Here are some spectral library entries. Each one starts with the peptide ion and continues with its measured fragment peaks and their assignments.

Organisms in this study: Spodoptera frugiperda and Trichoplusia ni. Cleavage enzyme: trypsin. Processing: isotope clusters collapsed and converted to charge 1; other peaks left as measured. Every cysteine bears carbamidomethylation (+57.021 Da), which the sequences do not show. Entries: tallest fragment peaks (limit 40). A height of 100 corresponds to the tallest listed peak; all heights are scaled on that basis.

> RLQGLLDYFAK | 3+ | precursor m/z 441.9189
455.273(100) b4
568.358(58) b5
643.310(45) y5
540.364(35) a5
218.150(22) y2
756.396(21) y6
120.081(11) F immonium
313.119(11)
136.076(11) Y immonium
528.276(10)
365.219(9) y3
427.282(9) a4
279.097(8) DY internal
259.093(8)
251.104(8) DY-CO internal
426.166(8) DYF internal
129.102(8) y1-H2O
239.095(8)
285.127(8)
197.129(7)
738.931(7)
147.112(7) y1
271.131(7)
398.249(6) b3
913.758(6)
403.500(6)
497.211(6)
220.464(6)
298.829(5)
132.801(5)
121.016(5)
125.148(4)
130.086(4) y1-NH3
ID confidence: near certain

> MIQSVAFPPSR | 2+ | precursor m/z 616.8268
674.366(100) y6
456.257(89) y4
860.461(80) y8
217.137(54) a2
988.514(45) y9
201.123(42)
603.331(36) y5
773.435(28) y7
175.119(26) y1
147.394(23)
147.417(22)
1559.746(20)
1137.468(17)
989.534(14)
442.212(12) b4-H2O
169.097(12)
147.113(11)
569.736(11)
485.763(11) y9-H2O(2+)
727.396(11)
240.134(11)
774.424(10)
373.190(10) b3
242.150(10) IQ internal
245.130(9) b2
129.102(9)
439.229(9) y4-NH3
624.380(8)
229.119(8)
745.866(7)
272.708(7)
211.057(7)
136.076(7)
782.675(7)
531.842(7)
120.081(7) F immonium
141.101(6)
211.467(6)
130.086(6)
ID confidence: near certain

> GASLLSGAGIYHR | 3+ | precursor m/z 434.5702
860.439(100) y8
773.406(54) y7
645.348(52) y5
475.242(43) y3
173.129(35) SL-CO internal
973.523(24) y9
716.385(20) y6
201.124(18) SL internal
175.119(14) y1
216.098(14) b3
129.066(11) b2
312.178(10) y2
588.327(8) y4
199.181(7) LL-CO internal
283.177(7)
198.088(7) b3-H2O
273.119(6) SGAG internal
145.061(5) SG internal
240.135(5) LSG-H2O internal
311.172(5) b4-H2O
171.077(5)
301.187(4) a4
842.428(4) y8-H2O
843.417(3) y8-NH3
358.209(3)
329.181(3) b4
955.508(3) y9-H2O
386.204(3)
155.118(3)
756.383(3) y7-NH3
143.118(3)
136.076(3) Y immonium
120.081(2)
458.216(2) y3-NH3
143.082(2)
232.141(2)
568.308(2) b7-H2O
870.425(2)
258.146(2) LSG internal
227.176(2) LL internal
ID confidence: near certain